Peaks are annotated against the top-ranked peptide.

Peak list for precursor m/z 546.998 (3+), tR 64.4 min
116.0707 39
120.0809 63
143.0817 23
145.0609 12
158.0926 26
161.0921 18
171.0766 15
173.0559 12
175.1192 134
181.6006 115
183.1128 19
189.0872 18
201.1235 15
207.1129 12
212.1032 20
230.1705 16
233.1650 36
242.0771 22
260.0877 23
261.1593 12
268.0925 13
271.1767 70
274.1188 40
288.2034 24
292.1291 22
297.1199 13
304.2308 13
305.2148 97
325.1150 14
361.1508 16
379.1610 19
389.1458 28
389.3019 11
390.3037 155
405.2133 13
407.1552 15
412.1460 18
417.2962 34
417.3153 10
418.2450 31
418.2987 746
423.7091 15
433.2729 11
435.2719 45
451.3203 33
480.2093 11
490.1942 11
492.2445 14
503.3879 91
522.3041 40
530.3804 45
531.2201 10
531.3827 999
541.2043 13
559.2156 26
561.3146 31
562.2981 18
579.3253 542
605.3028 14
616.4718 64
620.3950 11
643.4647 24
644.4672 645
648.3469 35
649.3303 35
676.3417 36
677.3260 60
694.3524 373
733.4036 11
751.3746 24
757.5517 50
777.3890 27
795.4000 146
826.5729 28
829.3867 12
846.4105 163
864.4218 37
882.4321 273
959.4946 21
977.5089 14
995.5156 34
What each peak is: 120.0809 = immonium F | 145.0609 = internal-GS | 158.0926 = y1-NH3 | 161.0921 = internal-ST-CO | 171.0766 = internal-ST-H2O | 173.0559 = internal-N[Deamidated]G | 175.1192 = y1 | 183.1128 = internal-IS-H2O | 189.0872 = internal-ST | 201.1235 = internal-IS | 233.1650 = internal-FI-CO | 242.0771 = internal-N[Deamidated]GS-H2O | 260.0877 = internal-N[Deamidated]GS | 261.1593 = internal-FI | 271.1767 = y2-NH3 | 274.1188 = internal-GSF-H2O | 288.2034 = y2 | 292.1291 = internal-GSF | 305.2148 = cleaved tag | 390.3037 = a1 | 405.2133 = internal-GSFI | 407.1552 = internal-N[Deamidated]GSF | 418.2450 = y3-NH3 | 418.2987 = b1 | 435.2719 = y3 | 503.3879 = a2 | 522.3041 = y4 | 531.3827 = b2 | 561.3146 = y5-H2O | 562.2981 = y5-NH3 | 579.3253 = y5 | 616.4718 = a3 | 644.4672 = b3 | 676.3417 = y6-H2O | 677.3260 = y6-NH3 | 694.3524 = y6 | 757.5517 = b4 | 777.3890 = y7-H2O | 795.4000 = y7 | 826.5729 = b5-H2O | 864.4218 = y8-H2O | 882.4321 = y8 | 977.5089 = y9-H2O | 995.5156 = y9
First choice: [TMTpro]-LILISTN[Deamidated]GSFIR (99%)
Modifications: a TMTpro tag on the N-terminus and deamidation on N7; Formula: C69[13C]7H128N16[15N]2O21; Monoisotopic mass: 1637.9677 Da; Bonds covered: 11 of 11; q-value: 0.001; From protein: WD repeat-containing protein 82 (Wdr82, Q8BFQ4); Order taken from the database: none

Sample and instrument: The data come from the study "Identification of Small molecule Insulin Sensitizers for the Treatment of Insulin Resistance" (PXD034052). Source species: Mus musculus. The sample: multiplex: pooled TMTpro-16plex channels of mixed experimental conditions. Peptides were generated by digestion with trypsin. Acquired on Orbitrap Eclipse with HCD.